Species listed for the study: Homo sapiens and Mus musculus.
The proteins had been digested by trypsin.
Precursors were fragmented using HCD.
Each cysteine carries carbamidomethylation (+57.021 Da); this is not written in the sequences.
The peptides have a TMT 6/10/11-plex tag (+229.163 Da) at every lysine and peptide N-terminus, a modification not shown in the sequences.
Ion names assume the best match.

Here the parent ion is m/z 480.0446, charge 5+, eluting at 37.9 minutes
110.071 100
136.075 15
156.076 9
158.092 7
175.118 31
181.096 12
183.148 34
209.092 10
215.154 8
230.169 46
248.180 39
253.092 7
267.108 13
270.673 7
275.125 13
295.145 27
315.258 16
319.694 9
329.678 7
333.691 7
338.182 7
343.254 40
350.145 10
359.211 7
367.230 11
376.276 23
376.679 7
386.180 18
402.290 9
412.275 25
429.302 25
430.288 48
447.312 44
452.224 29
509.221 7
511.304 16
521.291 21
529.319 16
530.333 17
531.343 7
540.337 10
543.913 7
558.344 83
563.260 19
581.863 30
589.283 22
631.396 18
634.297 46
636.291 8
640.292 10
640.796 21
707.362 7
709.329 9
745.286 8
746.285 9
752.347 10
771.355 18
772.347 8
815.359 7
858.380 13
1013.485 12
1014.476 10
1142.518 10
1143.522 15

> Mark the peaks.
175.118 = y1 +R, 563.260 = y4 +EQM, 634.297 = y5 +A, 771.355 = y6 +H, 386.180 = y6(2+), 1013.485 = y8 +EL, 1142.518 = y9 +E, 640.292 = y10(2+) +H, 343.254 = b1 +L, 430.288 = b2 +S, 558.344 = b3 +Q, 158.092 = y1-17, 412.275 = b2-18, 540.337 = b3-18, 315.258 = a1, 402.290 = a2, 253.092 = int(DH), 267.108 = int(HE), 275.125 = int(HH), 350.145 = int(PDH), 745.286 = int(PDHHEE), 110.071 = imm. H, 230.169 = tag ion, 1143.522 = y9 13C

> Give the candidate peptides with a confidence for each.
LSQPLPDHHEELHAEQMR (very strong)

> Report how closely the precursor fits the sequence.
Theoretical m/z 480.0454; mass error -1.6 ppm.

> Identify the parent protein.
Nesprin-1 (Syne1, Q6ZWR6, Mus musculus), residues 7699 to 7716.